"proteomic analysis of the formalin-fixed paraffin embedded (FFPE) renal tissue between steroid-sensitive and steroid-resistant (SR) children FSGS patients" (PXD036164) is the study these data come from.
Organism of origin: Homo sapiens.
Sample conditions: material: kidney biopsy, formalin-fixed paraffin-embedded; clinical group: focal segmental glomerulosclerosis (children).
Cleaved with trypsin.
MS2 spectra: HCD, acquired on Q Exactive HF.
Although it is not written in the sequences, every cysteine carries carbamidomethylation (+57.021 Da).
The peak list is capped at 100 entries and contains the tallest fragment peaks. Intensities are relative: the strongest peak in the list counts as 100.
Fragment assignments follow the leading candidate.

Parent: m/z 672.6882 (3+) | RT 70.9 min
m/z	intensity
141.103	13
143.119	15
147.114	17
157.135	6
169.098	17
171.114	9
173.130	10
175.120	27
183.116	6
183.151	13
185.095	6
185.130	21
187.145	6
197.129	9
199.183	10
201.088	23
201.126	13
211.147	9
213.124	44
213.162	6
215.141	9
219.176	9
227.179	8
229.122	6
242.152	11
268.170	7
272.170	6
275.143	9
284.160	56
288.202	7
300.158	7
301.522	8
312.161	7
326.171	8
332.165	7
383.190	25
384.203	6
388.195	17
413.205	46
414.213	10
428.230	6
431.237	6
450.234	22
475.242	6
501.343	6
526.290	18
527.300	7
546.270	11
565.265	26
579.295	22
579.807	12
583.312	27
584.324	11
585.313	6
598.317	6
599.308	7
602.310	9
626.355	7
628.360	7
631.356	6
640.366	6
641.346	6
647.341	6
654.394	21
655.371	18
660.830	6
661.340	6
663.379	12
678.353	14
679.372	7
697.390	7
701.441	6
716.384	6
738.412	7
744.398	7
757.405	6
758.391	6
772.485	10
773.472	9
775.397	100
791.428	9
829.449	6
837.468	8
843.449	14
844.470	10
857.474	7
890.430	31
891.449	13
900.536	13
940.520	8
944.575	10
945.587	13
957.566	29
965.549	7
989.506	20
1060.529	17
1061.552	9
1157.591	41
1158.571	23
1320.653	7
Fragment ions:
m/z 141.103: internal-PA-CO
m/z 143.119: internal-LG-CO
m/z 169.098: internal-PA
m/z 171.114: internal-LG
m/z 175.120: y1
m/z 183.151: internal-PL-CO
m/z 185.130: a2
m/z 201.088: internal-AE
m/z 211.147: internal-PL
m/z 213.124: b2
m/z 284.160: b3
m/z 300.158: internal-ELG
m/z 326.171: internal-DPL
m/z 332.165: internal-YPA
m/z 388.195: y7 2+
m/z 413.205: b4
m/z 450.234: y4
m/z 526.290: b5
m/z 565.265: y5
m/z 579.295: y11 2+
m/z 583.312: b6
m/z 660.830: y12 2+
m/z 678.353: y6
m/z 775.397: y7
m/z 890.430: y8
m/z 989.506: y9
m/z 1060.529: y10
m/z 1157.591: y11
m/z 1320.653: y12
Peptide candidates:
1. [Formyl]-AIAELGIYPAVDPLDSTSR (probable, 90%)
Modifications: formylation on the N-terminus; Backbone bonds with an ion: 15 of 18; Protein: ATP synthase F(1) complex subunit beta, mitochondrial (ATP5F1B, P06576); Position in protein: 388-406; Protein's organism: Homo sapiens; Observed mass: 2015.043 Da; Order not shown by the fragments: A1-I2, S16-S18